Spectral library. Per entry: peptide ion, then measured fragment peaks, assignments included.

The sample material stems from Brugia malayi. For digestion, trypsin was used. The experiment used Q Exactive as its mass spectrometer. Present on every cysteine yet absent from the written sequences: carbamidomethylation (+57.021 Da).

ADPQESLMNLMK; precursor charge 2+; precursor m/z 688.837
101.071	4	imm. Q
104.053	6	imm. M
110.071	3	?
115.087	16	?
120.081	3	?
129.066	2	?
129.102	9	y1-H2O+
130.086	7	y1-NH3+
136.075	2	?
141.066	6	?
147.112	11	y1+
159.076	4	a2+
172.955	4	?
173.128	2	internal-SL-CO
174.952	2	?
175.118	2	?
185.092	2	internal-DP-CO
187.071	4	b2+
195.076	2	?
198.123	4	internal-PQ-CO
200.139	3	internal-NL-CO
201.123	2	internal-SL
212.103	2	?
213.086	1	internal-DP
217.136	2	?
226.118	24	internal-PQ
228.134	3	internal-NL
240.097	2	internal-QE-H2O
244.165	2	?
246.090	6	internal-MN
258.108	2	internal-QE
278.152	8	y2+
312.154	1	internal-ESL-H2O
322.975	1	?
324.972	2	?
330.165	2	internal-ESL
355.160	11	internal-PQE
359.173	5	internal-LMN
391.236	3	y3+
412.181	1	b4+
424.181	2	?
441.197	1	?
442.191	2	internal-PQES
446.206	2	internal-SLMN
505.278	6	y4+
527.282	1	?
538.265	2	y9-H2O++
541.223	2	b5+
547.271	2	y9++
586.791	4	y10-H2O++
587.284	9	y10-NH3++
595.797	100	y10++
636.320	6	y5+
653.308	1	y11++
749.401	4	y6+
783.331	1	?
800.357	2	?
836.435	12	y7+
965.476	16	y8+
1032.443	1	?
1033.450	3	?
1076.510	4	y9-NH3+
1093.537	5	y9+
1190.590	4	y10+
Est. probability: 0.90